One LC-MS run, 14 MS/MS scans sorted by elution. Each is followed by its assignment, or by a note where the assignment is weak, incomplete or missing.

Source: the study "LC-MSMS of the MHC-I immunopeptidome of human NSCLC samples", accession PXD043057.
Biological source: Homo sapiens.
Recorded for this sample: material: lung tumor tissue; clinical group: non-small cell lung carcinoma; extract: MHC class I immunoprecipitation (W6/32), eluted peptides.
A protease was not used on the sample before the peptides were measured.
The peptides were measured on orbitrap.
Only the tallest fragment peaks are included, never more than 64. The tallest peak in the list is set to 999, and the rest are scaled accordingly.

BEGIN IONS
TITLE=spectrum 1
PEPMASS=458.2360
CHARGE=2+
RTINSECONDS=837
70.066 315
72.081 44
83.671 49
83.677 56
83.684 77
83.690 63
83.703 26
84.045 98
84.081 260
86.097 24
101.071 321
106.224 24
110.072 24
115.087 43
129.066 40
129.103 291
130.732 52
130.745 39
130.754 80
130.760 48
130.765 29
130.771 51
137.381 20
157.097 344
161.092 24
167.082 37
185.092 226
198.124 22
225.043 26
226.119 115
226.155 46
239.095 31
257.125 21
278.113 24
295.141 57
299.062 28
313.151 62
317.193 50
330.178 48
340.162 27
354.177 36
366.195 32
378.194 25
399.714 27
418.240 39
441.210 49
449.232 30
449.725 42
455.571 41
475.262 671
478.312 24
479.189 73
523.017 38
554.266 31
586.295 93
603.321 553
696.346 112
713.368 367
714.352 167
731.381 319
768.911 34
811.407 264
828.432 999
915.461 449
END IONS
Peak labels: 70.066 (imm(P)) | 84.045 (imm(Q-NH3)) | 101.071 (imm(Q)) | 157.097 (a2) | 161.092 (y2) | 167.082 (b2-H2O) | 185.092 (b2) | 198.124 (int. PQ-CO) | 226.119 (int. PQ) | 257.125 (int. QQ) | 295.141 (b3-H2O) | 313.151 (b3) | 317.193 (y3) | 354.177 (int. PQQ) | 366.195 (y7++) | 378.194 (b7++) | 418.240 (y4) | 441.210 (b4) | 449.232 (prec-H2O++) | 449.725 (prec-NH3++) | 475.262 (y5) | 586.295 (y6-NH3) | 603.321 (y6) | 713.368 (y7-H2O) | 714.352 (y7-NH3) | 731.381 (y7) | 811.407 (y8-NH3) | 828.432 (y8) | 915.461 (prec)
Best candidate: SPQQGTRAA
Reliability: 99%
Other candidates: -
Protein match: E3 ubiquitin-protein ligase MGRN1 (MGRN1, O60291)

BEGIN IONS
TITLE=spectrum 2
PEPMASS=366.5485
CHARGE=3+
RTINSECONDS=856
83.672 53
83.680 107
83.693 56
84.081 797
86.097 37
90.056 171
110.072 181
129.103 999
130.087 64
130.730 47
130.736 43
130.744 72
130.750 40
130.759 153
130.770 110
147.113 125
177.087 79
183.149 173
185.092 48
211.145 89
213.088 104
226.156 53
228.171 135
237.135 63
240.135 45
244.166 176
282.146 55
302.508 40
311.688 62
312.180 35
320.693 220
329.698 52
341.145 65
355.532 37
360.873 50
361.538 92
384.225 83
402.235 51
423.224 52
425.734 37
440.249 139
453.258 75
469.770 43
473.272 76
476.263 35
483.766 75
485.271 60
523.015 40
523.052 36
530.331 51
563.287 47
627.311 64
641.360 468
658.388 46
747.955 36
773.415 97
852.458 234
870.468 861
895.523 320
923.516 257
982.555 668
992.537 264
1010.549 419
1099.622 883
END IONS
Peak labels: 84.081 (imm(K-NH3)) | 129.103 (y1-H2O) | 130.087 (y1-NH3) | 147.113 (y1) | 211.145 (b2-NH3) | 226.156 (y2-H2O) | 228.171 (b2) | 244.166 (y2) | 320.693 (y6-H2O++) | 329.698 (y6++) | 341.145 (int. PDQ) | 360.873 (prec-NH3+++) | 384.225 (y4-H2O) | 402.235 (y4) | 423.224 (b4-NH3) | 440.249 (b4) | 476.263 (b9++) | 485.271 (y9++) | 530.331 (y5) | 627.311 (int. PDQKGT) | 641.360 (y6-NH3) | 658.388 (y6) | 773.415 (y7) | 852.458 (y8-H2O) | 870.468 (y8)
Best candidate: KVPDQKGTPK
Reliability: 99%
Other candidates: -
Protein match: Sterile alpha motif domain-containing protein 12 (SAMD12, Q8N8I0)

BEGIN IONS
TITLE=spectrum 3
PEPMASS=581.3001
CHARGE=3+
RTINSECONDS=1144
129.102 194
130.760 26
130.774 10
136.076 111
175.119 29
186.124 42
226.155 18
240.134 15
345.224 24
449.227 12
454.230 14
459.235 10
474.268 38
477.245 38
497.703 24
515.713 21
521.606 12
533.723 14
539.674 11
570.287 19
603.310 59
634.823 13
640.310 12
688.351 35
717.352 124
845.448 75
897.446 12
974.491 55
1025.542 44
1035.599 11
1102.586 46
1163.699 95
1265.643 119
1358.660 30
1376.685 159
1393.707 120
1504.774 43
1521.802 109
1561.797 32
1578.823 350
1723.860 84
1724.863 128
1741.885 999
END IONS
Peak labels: 136.076 (imm(Y)) | 175.119 (y1) | 186.124 (int. GK) | 345.224 (y3) | 449.227 (b7++) | 459.235 (b4-H2O) | 474.268 (y4) | 477.245 (b4) | 603.310 (y5) | 634.823 (b10++) | 640.310 (b5) | 688.351 (y11-H2O++) | 717.352 (y6) | 845.448 (y7) | 897.446 (b7) | 974.491 (y8) | 1025.542 (b8) | 1102.586 (y9) | 1265.643 (y10) | 1376.685 (y11-NH3) | 1393.707 (y11) | 1504.774 (y12-NH3) | 1521.802 (y12) | 1561.797 (y13-NH3) | 1578.823 (y13) | 1741.885 (prec)
Best candidate: YGKQYKEKNEEAVR
Reliability: 99%
Other candidates: -
Protein match: Cathepsin S (CTSS, P25774)

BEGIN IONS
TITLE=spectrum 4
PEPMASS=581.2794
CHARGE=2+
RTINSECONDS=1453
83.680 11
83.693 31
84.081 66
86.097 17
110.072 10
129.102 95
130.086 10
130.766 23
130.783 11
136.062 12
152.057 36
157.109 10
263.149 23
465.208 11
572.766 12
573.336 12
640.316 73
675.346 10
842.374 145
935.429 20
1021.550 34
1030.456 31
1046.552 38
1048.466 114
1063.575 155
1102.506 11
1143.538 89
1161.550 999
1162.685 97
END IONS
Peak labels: 86.097 (imm(L/I)) | 465.208 (b8++) | 572.766 (prec-NH3++) | 640.316 (b5) | 842.374 (b7) | 1030.456 (b9) | 1161.550 (prec)
Best candidate: RPRDDSDSTL
Reliability: 90%
Other candidates: -
Protein match: Symplekin (SYMPK, Q92797)

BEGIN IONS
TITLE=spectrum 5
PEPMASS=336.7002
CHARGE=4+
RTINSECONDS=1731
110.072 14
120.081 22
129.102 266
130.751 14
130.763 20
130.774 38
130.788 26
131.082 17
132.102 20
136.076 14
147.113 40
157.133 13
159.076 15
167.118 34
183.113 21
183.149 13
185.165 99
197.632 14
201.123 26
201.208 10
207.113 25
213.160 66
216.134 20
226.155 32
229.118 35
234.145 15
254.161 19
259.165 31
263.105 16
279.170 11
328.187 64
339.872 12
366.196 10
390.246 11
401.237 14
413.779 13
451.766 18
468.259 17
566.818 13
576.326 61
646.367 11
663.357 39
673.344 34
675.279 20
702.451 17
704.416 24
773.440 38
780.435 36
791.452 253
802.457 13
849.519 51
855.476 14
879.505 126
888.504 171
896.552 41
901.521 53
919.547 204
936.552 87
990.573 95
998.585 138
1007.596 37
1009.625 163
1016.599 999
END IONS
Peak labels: 129.102 (y1-H2O) | 130.751 (y3+++) | 147.113 (y1) | 185.165 (a2) | 201.123 (int. LD-CO) | 213.160 (b2) | 216.134 (y2-H2O) | 226.155 (int. PK) | 229.118 (int. LD) | 234.145 (y2) | 328.187 (b3) | 390.246 (y3) | 451.766 (y7-NH3++) | 576.326 (y4) | 704.416 (y5) | 773.440 (y6-H2O) | 791.452 (y6) | 919.547 (y7) | 998.585 (y8-H2O) | 1016.599 (y8)
Best candidate: VLDPKSKWRSK
Reliability: 99%
Other candidates: -
Protein match: Chitinase domain-containing protein 1 (CHID1, Q9BWS9)

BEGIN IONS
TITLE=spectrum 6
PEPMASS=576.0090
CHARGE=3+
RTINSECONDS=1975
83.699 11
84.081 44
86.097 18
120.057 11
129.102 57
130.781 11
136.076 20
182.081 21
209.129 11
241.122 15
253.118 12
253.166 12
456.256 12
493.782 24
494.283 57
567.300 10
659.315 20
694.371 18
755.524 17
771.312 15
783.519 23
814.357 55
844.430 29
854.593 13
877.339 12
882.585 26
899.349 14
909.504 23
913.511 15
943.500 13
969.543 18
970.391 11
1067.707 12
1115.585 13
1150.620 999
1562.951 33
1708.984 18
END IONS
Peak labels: 84.081 (imm(K-NH3)) | 86.097 (imm(L/I)) | 136.076 (imm(Y)) | 182.081 (y1) | 659.315 (y5) | 755.524 (a7) | 783.519 (b7) | 844.430 (y7) | 854.593 (a8) | 882.585 (b8) | 943.500 (y8) | 1067.707 (b10)
Best candidate: RTKKVGIVGKYGTRY
Reliability: 90%
Other candidates: -
Protein match: Large ribosomal subunit protein eL43 (RPL37A, P61513)

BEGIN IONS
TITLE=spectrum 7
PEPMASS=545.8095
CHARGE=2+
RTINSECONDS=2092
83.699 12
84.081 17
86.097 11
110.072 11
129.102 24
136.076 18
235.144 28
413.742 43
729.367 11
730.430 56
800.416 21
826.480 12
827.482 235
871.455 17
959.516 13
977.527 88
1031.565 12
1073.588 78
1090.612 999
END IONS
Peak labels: 86.097 (imm(L/I)) | 136.076 (imm(Y)) | 729.367 (b6-NH3) | 800.416 (b7-NH3) | 871.455 (b8-NH3) | 959.516 (b9) | 1090.612 (prec)
Best candidate: RVYGRNAAAL
Reliability: 60%
Other candidates: something unlisted (40%)

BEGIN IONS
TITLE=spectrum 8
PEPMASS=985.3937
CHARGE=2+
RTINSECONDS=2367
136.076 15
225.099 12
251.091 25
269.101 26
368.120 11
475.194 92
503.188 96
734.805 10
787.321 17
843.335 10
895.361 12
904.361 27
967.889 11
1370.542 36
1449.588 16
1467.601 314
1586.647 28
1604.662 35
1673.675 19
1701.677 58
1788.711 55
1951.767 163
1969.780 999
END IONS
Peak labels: 136.076 (imm(Y)) | 475.194 (a4) | 503.188 (b4) | 1370.542 (y12) | 1449.588 (y13-H2O) | 1467.601 (y13) | 1586.647 (y14-H2O) | 1604.662 (y14) | 1673.675 (a15) | 1701.677 (b15) | 1788.711 (b16) | 1969.780 (prec)
Best candidate: YSDHPSGGSYRDSYESY
Reliability: 90%
Other candidates: -

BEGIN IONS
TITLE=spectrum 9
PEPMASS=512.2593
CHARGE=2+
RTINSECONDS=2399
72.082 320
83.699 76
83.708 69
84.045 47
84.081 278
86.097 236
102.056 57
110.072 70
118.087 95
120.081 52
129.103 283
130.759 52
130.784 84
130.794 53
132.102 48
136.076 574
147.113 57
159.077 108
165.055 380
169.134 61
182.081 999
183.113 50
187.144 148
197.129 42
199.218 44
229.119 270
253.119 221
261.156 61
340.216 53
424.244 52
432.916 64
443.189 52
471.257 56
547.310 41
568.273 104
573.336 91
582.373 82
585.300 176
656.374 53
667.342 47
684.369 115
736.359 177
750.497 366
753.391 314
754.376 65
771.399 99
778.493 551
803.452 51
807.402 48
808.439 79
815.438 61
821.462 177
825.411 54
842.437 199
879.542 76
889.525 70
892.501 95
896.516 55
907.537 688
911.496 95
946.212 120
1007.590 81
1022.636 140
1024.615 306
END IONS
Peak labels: 72.082 (imm(V)) | 84.081 (imm(K-NH3)) | 86.097 (imm(L/I)) | 136.076 (imm(Y)) | 182.081 (y1) | 253.119 (y2) | 443.189 (int. NDNV) | 471.257 (b4) | 568.273 (b5-NH3) | 585.300 (b5) | 656.374 (a6) | 667.342 (b6-NH3) | 684.369 (b6) | 753.391 (b7-H2O) | 754.376 (b7-NH3) | 771.399 (b7) | 825.411 (b8-NH3) | 842.437 (b8)
Best candidate: KLNDNVSAY
Reliability: 99%
Other candidates: -
Protein match: Target of rapamycin complex 2 subunit MAPKAP1 (MAPKAP1, Q9BPZ7)

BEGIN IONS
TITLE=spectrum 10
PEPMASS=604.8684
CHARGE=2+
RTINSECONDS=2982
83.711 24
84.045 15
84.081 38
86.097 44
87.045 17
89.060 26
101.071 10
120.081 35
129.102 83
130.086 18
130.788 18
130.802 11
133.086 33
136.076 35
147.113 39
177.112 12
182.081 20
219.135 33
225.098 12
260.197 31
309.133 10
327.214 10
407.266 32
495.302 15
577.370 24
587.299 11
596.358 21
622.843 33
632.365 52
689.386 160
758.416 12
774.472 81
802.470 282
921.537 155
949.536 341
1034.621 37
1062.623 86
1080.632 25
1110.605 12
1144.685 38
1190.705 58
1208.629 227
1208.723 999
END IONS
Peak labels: 84.081 (imm(K-NH3)) | 86.097 (imm(L/I)) | 120.081 (imm(F)) | 129.102 (y1-H2O) | 130.086 (y1-NH3) | 147.113 (y1) | 260.197 (y2) | 327.214 (b3) | 407.266 (y3) | 495.302 (b5) | 577.370 (y5) | 596.358 (prec-NH3++) | 632.365 (b6) | 689.386 (b7) | 774.472 (a8) | 802.470 (b8) | 921.537 (a9) | 949.536 (b9) | 1034.621 (a10) | 1062.623 (b10) | 1208.723 (prec)
Best candidate: RVAPAHGLFLK
Reliability: 99%
Other candidates: -
Protein match: tRNA pseudouridine synthase-like 1 (PUSL1, Q8N0Z8)

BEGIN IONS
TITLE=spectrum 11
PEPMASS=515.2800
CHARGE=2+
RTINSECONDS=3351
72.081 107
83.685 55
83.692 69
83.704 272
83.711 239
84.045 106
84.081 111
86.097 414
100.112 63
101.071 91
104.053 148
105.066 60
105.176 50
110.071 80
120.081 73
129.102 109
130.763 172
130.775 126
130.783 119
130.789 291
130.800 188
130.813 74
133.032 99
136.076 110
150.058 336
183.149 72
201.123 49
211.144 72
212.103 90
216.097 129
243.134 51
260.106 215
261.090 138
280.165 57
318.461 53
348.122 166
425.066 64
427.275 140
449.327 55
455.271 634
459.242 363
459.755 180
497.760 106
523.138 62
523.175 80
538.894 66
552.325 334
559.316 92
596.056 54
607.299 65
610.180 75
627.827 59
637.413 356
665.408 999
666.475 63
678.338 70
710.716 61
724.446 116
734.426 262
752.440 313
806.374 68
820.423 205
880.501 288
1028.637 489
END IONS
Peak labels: 84.045 (imm(Q-NH3)) | 86.097 (imm(L/I)) | 101.071 (imm(Q)) | 104.053 (imm(M)) | 150.058 (y1) | 260.106 (y2-H2O) | 261.090 (y2-NH3) | 348.122 (y3-NH3) | 427.275 (a4) | 455.271 (b4) | 552.325 (b5) | 637.413 (a6) | 665.408 (b6) | 724.446 (a7) | 734.426 (b7-H2O) | 752.440 (b7) | 880.501 (b8)
Best candidate: RLNAPLSQM
Reliability: 99%
Other candidates: -
Protein match: BTB/POZ domain-containing protein KCTD20 (KCTD20, Q7Z5Y7)

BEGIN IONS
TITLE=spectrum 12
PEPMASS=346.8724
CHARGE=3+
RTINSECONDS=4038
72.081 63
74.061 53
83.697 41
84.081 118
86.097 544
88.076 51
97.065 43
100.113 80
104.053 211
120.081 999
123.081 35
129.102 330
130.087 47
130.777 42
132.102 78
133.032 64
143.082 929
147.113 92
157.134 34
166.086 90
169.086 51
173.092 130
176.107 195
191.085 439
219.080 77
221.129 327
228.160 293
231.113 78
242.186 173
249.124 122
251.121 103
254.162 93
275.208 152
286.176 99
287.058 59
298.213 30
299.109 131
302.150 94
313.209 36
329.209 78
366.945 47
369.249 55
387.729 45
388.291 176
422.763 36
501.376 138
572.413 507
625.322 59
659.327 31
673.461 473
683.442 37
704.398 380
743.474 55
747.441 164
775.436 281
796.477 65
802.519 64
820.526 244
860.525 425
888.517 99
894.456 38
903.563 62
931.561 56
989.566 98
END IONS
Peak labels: 74.061 (y1++) | 84.081 (imm(K-NH3)) | 86.097 (imm(L/I)) | 104.053 (imm(M)) | 120.081 (imm(F)) | 129.102 (y1-H2O) | 130.087 (y1-NH3) | 147.113 (y1) | 173.092 (int. TA) | 191.085 (a2) | 219.080 (b2) | 221.129 (int. FT-CO) | 231.113 (int. FT-H2O) | 242.186 (int. LK) | 249.124 (int. FT) | 275.208 (y2) | 286.176 (int. TAI) | 298.213 (int. AIL) | 388.291 (y3) | 501.376 (y4) | 572.413 (y5) | 673.461 (y6) | 802.519 (y7-H2O) | 820.526 (y7)
Best candidate: SMFTAILKK
Reliability: 99%
Other candidates: -
Protein match: Lipopolysaccharide-responsive and beige-like anchor protein (LRBA, P50851)

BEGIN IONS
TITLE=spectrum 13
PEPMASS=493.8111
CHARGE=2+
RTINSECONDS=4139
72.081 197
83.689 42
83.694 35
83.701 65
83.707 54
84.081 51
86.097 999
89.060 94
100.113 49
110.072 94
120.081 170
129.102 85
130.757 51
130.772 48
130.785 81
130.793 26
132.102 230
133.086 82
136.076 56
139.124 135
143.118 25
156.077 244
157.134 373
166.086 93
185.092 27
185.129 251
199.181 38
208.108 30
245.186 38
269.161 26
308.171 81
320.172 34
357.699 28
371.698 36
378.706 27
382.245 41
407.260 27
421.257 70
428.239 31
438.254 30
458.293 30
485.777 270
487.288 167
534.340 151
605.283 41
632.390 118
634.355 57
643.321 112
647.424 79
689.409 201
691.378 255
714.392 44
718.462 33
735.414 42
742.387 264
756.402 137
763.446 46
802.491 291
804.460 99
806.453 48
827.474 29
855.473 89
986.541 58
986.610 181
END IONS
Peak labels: 86.097 (imm(L/I)) | 110.072 (imm(H)) | 156.077 (y1) | 157.134 (a2) | 185.129 (b2) | 269.161 (y2) | 308.171 (int. LGH) | 382.245 (y3) | 421.257 (int. LLGH) | 458.293 (y8++) | 632.390 (y5) | 689.409 (y6) | 718.462 (b7) | 802.491 (y7) | 986.610 (prec)
Best candidate: ALLGHILLH
Reliability: 99%
Other candidates: -
Protein match: Lysosomal alpha-glucosidase (GAA, P10253)

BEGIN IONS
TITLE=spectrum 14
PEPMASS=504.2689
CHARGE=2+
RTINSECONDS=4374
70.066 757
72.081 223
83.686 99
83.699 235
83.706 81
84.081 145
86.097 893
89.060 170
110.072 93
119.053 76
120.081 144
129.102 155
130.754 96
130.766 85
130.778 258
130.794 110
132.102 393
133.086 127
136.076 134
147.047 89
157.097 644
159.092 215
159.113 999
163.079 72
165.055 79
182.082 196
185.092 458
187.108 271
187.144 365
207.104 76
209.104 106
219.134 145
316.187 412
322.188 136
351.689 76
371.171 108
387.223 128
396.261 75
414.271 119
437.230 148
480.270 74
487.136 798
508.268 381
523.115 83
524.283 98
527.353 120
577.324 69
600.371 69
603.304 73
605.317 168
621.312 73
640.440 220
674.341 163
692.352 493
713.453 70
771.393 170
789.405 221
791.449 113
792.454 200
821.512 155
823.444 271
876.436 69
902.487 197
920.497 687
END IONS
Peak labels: 70.066 (imm(P)) | 86.097 (imm(L/I)) | 110.072 (imm(H)) | 132.102 (y1) | 157.097 (a2) | 159.092 (imm(W)) | 185.092 (b2) | 209.104 (int. HA) | 219.134 (y2) | 316.187 (y3) | 322.188 (int. LHA) | 371.171 (b3) | 387.223 (y4) | 437.230 (int. WLH) | 508.268 (int. WLHA) | 524.283 (y5) | 603.304 (b5-H2O) | 605.317 (int. PWLHA) | 621.312 (b5) | 674.341 (b6-H2O) | 692.352 (b6) | 771.393 (b7-H2O) | 789.405 (b7) | 823.444 (y7) | 876.436 (b8) | 902.487 (y8-H2O) | 920.497 (y8)
Best candidate: SPWLHAPSL
Reliability: 99%
Other candidates: -
Protein match: Immunoglobulin mu Fc receptor (FCMR, O60667)